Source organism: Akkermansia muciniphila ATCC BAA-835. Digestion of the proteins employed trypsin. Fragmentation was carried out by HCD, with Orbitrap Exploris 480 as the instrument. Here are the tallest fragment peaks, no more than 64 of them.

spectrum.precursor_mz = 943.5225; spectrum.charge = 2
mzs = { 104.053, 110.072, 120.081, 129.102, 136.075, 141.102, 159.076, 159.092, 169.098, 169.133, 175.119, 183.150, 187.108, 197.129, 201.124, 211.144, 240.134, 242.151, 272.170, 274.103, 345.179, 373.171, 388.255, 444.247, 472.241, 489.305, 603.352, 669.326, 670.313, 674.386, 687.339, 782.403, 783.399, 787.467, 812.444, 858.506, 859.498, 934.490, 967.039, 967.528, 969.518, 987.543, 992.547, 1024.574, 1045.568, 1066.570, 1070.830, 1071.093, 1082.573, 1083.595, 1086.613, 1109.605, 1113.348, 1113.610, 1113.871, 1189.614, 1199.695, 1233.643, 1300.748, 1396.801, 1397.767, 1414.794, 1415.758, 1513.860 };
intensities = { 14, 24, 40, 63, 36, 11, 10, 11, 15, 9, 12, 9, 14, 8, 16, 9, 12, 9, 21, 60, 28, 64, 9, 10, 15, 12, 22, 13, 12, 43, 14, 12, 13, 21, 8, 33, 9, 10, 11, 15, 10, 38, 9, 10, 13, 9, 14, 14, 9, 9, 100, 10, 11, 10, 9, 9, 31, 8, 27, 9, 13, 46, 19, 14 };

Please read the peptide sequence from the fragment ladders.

For precursor m/z 943.5225 and charge 2+: neutral mass 1885.030 Da.

y-ion series, C-terminus onward, starting at 19.018 (water plus a proton):
y? 388.255: +369.237 = a gap (residues unknown)
y? 489.305: +101.050 = T
y? 603.352: +114.047 = N
y? 674.386: +71.034 = A
y? 787.467: +113.081 = L/I
y? 858.506: +71.039 = A
y? 987.543: +129.037 = E
y? 1086.613: +99.070 = V
y? 1199.695: +113.082 = L/I
y? 1300.748: +101.053 = T
y? 1414.794: +114.046 = N
y? 1513.860: +99.066 = V
Subtract the last y ion from the whole peptide (MH+): 372.18 = a gap consistent with W + W

b fragments, read from the N-terminus, starting with one proton (1.007):
b2 159.076: +158.069 = a gap that could be A + S, or G + T
b3 274.103: +115.027 = D
b4 373.171: +99.068 = V
b5 472.241: +99.070 = V
b7 687.339: +215.098 = a gap that could be N + T, or Q + S

Partial sequence: (158.069 Da)DVVNTLVEALANT(369.237 Da). Leu and Ile weigh the same, so both are written L.

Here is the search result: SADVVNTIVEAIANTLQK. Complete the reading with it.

- SA: calculated 158.069, observed 158.069
- LQK: calculated 369.238, observed 369.237
Its calculated mass is 1885.016 Da, and the precursor gives 1885.030.

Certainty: highly likely
Peak labels: 388.255 y3; 489.305 y4; 603.352 y5; 674.386 y6; 787.467 y7; 858.506 y8; 987.543 y9; 1086.613 y10; 1199.695 y11; 1300.748 y12; 1414.794 y13; 1513.860 y14; 159.076 b2; 274.103 b3; 373.171 b4; 472.241 b5; 687.339 b7; 129.102 y1-H2O; 1396.801 y13-H2O; 1397.767 y13-NH3; 669.326 b7-H2O; 670.313 b7-NH3; 782.403 b8-H2O; 783.399 b8-NH3; 345.179 a4; 444.247 a5; 242.151 int LQ